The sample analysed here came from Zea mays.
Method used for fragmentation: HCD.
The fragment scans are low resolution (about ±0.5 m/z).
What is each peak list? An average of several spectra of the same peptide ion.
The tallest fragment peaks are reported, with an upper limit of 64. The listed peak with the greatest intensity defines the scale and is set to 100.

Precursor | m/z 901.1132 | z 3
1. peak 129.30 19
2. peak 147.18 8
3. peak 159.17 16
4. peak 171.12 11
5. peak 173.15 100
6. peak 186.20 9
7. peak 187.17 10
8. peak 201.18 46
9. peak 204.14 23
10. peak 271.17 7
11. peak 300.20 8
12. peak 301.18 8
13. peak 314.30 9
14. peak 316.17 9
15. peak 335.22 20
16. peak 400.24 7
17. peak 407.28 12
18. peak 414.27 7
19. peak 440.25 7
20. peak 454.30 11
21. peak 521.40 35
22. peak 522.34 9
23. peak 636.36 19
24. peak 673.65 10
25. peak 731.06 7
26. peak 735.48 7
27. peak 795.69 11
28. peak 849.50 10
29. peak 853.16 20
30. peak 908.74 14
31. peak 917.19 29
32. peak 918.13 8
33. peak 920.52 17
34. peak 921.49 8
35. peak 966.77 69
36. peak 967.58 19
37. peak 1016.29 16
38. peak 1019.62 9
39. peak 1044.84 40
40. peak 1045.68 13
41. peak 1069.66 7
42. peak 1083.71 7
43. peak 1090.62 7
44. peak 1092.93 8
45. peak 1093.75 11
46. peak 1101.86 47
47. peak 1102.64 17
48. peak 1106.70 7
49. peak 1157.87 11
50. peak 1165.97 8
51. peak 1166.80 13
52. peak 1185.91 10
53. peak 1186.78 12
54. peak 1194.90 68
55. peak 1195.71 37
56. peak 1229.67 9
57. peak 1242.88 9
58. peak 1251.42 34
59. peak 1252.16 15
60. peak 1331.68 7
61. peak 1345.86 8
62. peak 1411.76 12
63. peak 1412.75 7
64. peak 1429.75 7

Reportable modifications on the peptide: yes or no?
Negative.

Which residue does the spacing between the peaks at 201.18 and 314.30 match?
The gap equals 113.12 and corresponds to leucine or isoleucine (L/I), which has a residue mass of 113.08.

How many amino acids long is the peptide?
It contains 25 residues.

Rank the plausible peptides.
SILGENGVVQDEDRVAVANVDWMGK
Probability: 99%

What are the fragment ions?
y1 147.18 | W immonium 159.17 | a2 173.15 | y2-H2O or b4++ 186.20 | y2-NH3 187.17 | b2 201.18 | y2 204.14 | b3 314.30 | y3 335.22 | y4 521.40 | y4 isotope 522.34 | y5 636.36 | y12++ 673.65 | y13++ 731.06 | y6 735.48 | y14++ 795.69 | y7 849.50 | y15++ 853.16 | y16++ 917.19 | y8 920.52 | y8 isotope 921.49 | y17++ 966.77 | y18++ 1016.29 | y9 1019.62 | y19++ 1044.84 | y10 1090.62 | y20++ 1101.86 | y21++ 1165.97 | y22++ 1194.90 | y23++ 1251.42 | y12 1345.86

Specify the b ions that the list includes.
b2 and b3.

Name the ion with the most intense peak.
The ion a2 accounts for m/z 173.15: the first 2 residues (SI), charge 1+, minus CO.